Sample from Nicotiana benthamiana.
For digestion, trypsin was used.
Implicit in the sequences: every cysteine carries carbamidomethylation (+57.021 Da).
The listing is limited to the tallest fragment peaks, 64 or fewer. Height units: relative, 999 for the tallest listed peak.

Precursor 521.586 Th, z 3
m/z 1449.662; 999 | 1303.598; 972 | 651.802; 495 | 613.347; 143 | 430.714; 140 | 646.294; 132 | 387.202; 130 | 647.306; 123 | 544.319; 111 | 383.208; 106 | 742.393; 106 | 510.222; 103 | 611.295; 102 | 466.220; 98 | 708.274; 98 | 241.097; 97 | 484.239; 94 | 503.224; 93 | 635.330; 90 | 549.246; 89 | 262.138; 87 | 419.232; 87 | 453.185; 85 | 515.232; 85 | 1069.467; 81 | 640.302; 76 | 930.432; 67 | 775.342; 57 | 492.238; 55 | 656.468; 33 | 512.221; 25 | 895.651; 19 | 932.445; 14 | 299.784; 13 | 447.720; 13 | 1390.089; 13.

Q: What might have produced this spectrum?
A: IFSGDIHFPGETDK
Confidence in the match: 0.99

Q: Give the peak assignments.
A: 262.138 y2; 492.238 y4; 549.246 y5; 646.294 y6; 930.432 y8; 651.802 y12++; 1449.662 y13; 387.202 b4-H2O

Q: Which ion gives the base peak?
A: The ion y13 accounts for m/z 1449.662: the last 13 residues (FSGDIHFPGETDK), charge 1+.

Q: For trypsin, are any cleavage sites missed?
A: It has none.

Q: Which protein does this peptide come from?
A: DNA-directed RNA polymerase subunit beta'' (rpoC2, Q3C1G9, Nicotiana sylvestris), residues 722 to 735; number of other genes with the same peptide: 1.